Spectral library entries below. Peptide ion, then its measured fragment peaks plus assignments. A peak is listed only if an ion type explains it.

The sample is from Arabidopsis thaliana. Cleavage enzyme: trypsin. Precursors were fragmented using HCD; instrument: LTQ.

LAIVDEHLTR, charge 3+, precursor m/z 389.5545
ion at 102.055, 5.3 "immonium E"
ion at 110.071, 19.2 "immonium H"
ion at 157.133, 100.0 "a(2)"
ion at 158.092, 8.6 "y(1)-17"
ion at 175.118, 55.8 "y(1)"
ion at 185.128, 64.0 "b(2)"
ion at 263.658, 15.6 "y(4)^2+"
ion at 276.166, 13.0 "y(2)"
ion at 319.175, 9.0 "y(5)-18^2+"
ion at 328.180, 12.9 "y(5)^2+"
ion at 385.691, 17.2 "y(6)^2+"
ion at 435.225, 37.6 "y(7)^2+"
ion at 491.769, 9.2 "y(8)^2+"
ion at 526.309, 17.4 "y(4)"
ion at 655.351, 17.7 "y(5)"
ion at 770.377, 47.0 "y(6)"
ion at 869.445, 28.9 "y(7)"
ID confidence: high, 99%

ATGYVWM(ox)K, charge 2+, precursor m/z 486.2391
ion at 129.102, 38.0 "y(1)-18"
ion at 130.086, 16.3 "y(1)-17"
ion at 136.076, 100.0 "immonium Y"
ion at 145.097, 45.4 "a(2)"
ion at 147.113, 38.1 "y(1)"
ion at 155.081, 13.1 "b(2)-18"
ion at 159.091, 21.2 "immonium W"
ion at 173.092, 27.8 "b(2)"
ion at 212.103, 14.4 "b(3)-18"
ion at 294.147, 21.4 "y(2)"
ion at 320.162, 7.6 "internal GYV"
ion at 416.229, 13.6 "y(3)-64"
ion at 480.227, 25.1 "y(3)"
ion at 579.296, 16.6 "y(4)"
ion at 735.382, 21.0 "y(6)-64"
ion at 742.361, 5.0 "y(5)"
ion at 799.380, 20.1 "y(6)"
ID confidence: high, 99%

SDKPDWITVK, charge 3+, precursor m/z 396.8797
ion at 129.102, 100.0 "y(1)-18"
ion at 130.086, 35.0 "y(1)-17"
ion at 147.112, 80.4 "y(1)"
ion at 159.091, 31.4 "immonium W"
ion at 166.086, 24.3 "b(3)^2+"
ion at 175.071, 3.8 "a(2)"
ion at 246.180, 13.5 "y(2)"
ion at 347.228, 25.5 "y(3)"
ion at 381.211, 5.5 "y(6)^2+"
ion at 460.311, 10.1 "y(4)"
ion at 543.239, 6.6 "b(5)"
ion at 729.318, 9.2 "b(6)"
ion at 858.470, 7.4 "y(7)"
ID confidence: high, 99%